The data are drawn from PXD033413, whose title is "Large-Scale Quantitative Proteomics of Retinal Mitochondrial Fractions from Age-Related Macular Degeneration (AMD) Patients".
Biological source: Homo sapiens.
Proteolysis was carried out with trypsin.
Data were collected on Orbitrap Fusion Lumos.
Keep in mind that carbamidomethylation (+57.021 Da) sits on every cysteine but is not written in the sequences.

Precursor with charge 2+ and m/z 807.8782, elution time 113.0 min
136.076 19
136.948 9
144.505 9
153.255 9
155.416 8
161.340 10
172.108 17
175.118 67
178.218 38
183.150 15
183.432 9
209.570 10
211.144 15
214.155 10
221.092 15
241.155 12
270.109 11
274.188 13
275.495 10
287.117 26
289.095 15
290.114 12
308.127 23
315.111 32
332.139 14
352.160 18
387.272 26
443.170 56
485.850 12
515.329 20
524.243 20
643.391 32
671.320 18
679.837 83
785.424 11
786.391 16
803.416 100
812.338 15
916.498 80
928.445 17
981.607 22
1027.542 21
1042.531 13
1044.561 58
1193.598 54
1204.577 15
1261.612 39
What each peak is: no assignments
Best match: no confident match